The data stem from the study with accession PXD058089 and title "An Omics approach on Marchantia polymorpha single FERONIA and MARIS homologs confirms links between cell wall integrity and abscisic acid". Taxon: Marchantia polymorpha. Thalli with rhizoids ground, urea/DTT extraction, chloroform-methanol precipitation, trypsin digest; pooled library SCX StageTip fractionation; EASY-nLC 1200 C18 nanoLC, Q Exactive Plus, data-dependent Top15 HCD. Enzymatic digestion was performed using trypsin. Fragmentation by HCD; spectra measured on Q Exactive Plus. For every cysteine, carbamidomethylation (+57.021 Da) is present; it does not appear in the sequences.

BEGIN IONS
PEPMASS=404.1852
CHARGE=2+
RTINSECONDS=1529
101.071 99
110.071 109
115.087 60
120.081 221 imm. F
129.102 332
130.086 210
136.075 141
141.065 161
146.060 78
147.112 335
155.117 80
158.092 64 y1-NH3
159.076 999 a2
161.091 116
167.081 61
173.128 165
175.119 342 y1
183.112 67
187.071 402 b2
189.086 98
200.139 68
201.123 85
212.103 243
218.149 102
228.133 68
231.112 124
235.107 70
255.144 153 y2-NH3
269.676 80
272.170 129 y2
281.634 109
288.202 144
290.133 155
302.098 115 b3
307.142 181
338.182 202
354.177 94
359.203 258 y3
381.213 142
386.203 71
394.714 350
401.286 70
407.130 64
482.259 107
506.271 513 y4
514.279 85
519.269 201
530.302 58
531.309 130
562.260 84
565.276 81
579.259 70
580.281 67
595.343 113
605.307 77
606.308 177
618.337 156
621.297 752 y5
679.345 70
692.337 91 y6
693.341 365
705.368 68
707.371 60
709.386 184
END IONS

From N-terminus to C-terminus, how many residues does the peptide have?
Length: 7 residues.

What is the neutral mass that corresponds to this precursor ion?
The neutral mass is 806.356 Da, from (m/z − 1.00728) × 2.

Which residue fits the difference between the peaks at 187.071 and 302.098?
They sit 115.027 apart, and that matches aspartate (D) (residue mass 115.027).

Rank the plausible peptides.
DADFSPR [secure]